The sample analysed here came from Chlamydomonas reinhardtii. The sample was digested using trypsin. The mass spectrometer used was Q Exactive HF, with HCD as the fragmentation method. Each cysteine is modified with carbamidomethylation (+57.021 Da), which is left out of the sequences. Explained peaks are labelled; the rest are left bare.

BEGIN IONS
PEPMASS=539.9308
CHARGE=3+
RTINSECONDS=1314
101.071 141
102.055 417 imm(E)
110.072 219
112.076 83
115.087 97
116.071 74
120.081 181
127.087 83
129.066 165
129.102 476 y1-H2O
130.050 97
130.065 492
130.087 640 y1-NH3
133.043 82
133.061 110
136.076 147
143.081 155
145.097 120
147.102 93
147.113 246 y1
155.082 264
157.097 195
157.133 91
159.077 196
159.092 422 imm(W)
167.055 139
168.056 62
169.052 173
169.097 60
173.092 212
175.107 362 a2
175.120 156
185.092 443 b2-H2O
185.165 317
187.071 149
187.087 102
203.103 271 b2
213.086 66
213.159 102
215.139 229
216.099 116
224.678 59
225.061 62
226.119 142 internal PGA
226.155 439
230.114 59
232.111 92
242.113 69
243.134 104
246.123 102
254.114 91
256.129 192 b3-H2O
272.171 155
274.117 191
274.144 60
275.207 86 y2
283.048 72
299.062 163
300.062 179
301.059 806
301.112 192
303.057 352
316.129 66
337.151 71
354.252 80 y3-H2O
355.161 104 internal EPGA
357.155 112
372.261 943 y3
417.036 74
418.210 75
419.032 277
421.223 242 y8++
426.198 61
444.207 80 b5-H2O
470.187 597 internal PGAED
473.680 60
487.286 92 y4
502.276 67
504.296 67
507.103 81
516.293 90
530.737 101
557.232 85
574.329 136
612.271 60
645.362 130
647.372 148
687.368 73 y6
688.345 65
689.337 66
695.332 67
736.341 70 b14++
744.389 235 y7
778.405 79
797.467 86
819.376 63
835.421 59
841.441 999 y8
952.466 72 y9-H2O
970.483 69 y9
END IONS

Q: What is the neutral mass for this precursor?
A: 1616.771 Da, from (m/z − 1.00728) × 3.

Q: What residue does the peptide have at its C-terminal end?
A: That is lysine (K).

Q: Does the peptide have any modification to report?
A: No, none.

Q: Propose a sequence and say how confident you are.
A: TTATSWEPGAEDPKK, probability 99%

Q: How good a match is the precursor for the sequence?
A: Theoretical m/z 539.9300; mass error +1.5 ppm.

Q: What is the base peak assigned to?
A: m/z 841.441, ion y8, the last 8 residues (PGAEDPKK), charge 1+.